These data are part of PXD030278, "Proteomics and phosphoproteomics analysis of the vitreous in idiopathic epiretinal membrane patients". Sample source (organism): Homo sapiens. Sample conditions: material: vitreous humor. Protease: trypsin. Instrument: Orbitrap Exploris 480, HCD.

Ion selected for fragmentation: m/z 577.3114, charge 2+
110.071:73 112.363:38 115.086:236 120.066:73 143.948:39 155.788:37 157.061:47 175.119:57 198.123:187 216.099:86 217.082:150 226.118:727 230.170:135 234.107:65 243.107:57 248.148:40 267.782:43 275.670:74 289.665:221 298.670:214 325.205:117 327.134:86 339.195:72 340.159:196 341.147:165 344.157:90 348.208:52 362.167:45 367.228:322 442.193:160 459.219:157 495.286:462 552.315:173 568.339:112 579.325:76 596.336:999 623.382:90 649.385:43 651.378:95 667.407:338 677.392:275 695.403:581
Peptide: (tmt)-HQTVPQNT - 99%
PTMs: a TMT 6/10/11-plex tag on the N-terminus; Chemical formula: C46[13C]4H81N14[15N]O16; Matched intensity: 74%; Species: Homo sapiens; Residues the ladder does not order: none
Ion assignments:
y1	120.066
y2	234.107
y3	362.167
y4	459.219
b1	367.228
b2	495.286
b3	596.336
b4	695.403
b4++	348.208
y2-H2O	216.099
y2-NH3	217.082
y3-H2O	344.157
y4-NH3	442.193
b4-H2O	677.392
b4-H2O++	339.195
a3	568.339
a4	667.407
int(PQ-CO)	198.123
int(PQ)	226.118
int(QN)	243.107
int(PQN)	340.159
H immonium	110.071
tag ion	230.170